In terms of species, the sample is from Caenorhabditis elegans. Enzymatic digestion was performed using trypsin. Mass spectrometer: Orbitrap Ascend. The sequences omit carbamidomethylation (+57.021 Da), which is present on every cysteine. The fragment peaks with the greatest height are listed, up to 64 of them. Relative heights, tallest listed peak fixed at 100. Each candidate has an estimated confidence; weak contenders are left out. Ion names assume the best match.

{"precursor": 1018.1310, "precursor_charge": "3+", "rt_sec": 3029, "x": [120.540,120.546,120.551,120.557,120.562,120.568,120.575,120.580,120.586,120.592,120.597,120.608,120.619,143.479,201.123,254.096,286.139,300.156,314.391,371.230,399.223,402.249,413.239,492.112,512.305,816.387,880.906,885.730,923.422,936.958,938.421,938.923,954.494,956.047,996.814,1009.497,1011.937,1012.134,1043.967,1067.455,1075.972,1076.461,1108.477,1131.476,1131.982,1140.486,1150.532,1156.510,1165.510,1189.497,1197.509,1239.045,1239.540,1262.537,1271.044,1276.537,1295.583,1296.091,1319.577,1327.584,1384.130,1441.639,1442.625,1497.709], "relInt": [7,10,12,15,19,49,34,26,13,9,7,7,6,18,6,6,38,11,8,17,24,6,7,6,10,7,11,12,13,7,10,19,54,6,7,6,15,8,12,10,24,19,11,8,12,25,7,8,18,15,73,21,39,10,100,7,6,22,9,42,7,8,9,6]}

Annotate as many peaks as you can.
mz,ion
402.25,y3 +VQR
816.39,y13(2+)
880.91,y14(2+) +E
938.42,y15(2+) +D
1011.94,y16(2+) +M[Oxidation]
1075.97,y17(2+) +Q
1140.49,y18(2+) +E
1197.51,y19(2+) +N
1271.04,y20(2+) +F
1327.58,y21(2+) +L
1384.13,y22(2+) +I
1441.64,y23(2+) +D
286.14,b3 +VAD
399.22,b4 +I
512.31,b5 +L
1043.97,y17-CH4SO(2+)
1067.46,y17-NH3(2+)
1131.98,y18-NH3(2+)
1165.51,y19-CH4SO(2+)
1239.05,y20-CH4SO(2+)
1262.54,y20-NH3(2+)
1295.58,y21-CH4SO(2+)
371.23,a4
1012.13,prec-H2O(3+)
300.16,internal ADI
413.24,internal ADIL
938.92,y15(2+) isotope
1239.54,y20-CH4SO(2+) isotope

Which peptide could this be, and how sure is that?
VADILFNEQM[Oxidation]DETEVEERNEQDVQR (99%)

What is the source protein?
Condensin complex subunit dpy-26 (dpy-26, G5EGE9), residues 685 to 709.

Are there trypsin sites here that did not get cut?
1, after R18.